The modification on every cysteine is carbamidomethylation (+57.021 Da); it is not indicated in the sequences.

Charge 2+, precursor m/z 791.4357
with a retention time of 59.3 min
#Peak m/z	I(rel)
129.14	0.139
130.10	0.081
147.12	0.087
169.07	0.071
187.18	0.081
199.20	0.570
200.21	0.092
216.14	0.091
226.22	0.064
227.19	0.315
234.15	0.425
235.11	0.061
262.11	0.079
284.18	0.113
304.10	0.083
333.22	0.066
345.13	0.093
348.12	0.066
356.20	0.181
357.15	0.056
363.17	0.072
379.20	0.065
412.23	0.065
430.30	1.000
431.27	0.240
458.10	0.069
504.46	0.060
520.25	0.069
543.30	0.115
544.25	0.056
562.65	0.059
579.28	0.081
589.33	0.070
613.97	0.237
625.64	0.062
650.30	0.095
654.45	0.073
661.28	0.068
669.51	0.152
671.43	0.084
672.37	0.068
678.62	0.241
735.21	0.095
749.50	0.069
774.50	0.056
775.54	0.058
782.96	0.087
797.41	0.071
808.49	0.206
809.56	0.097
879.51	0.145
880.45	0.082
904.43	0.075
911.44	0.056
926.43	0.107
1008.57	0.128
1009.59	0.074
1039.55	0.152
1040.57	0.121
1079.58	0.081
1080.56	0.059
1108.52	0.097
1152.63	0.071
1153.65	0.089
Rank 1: LIEFAEAHQIPVSK
Probability correct: 99%
Next best: none
Modified residues: none | Theoretical neutral mass: 1580.8562 Da | Precursor mass error: +0.4 ppm | Protein match: Argininosuccinate synthase (argG, A0A7Y7UQN2) | Location: 160-173 | Stretches of unproven order: none
Peak labels: 129.14 = y1-H2O, 147.12 = y1, 199.20 = a2, 216.14 = y2-H2O, 227.19 = b2, 234.15 = y2, 333.22 = y3, 356.20 = b3, 357.15 = b3+i, 412.23 = y4-H2O, 430.30 = y4, 431.27 = y4+i, 520.25 = b9²⁺, 543.30 = y5, 613.97 = y11²⁺, 654.45 = y6-NH3, 669.51 = y12-H2O²⁺, 671.43 = y6, 678.62 = y12²⁺, 735.21 = y13²⁺, 774.50 = b7, 808.49 = y7, 809.56 = y7+i, 879.51 = y8, 880.45 = y8+i, 911.44 = b8, 1008.57 = y9, 1009.59 = y9+i, 1039.55 = b9, 1040.57 = b9+i, 1079.58 = y10, 1080.56 = y10+i, 1152.63 = b10

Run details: The study covers Rhizobium sp. Leaf68 and Sphingomonas sp. Leaf257. The proteins underwent trypsin digestion. Instrument: Orbitrap Fusion, HCD. Fragments were measured at unit resolution, so match them within 0.5 m/z.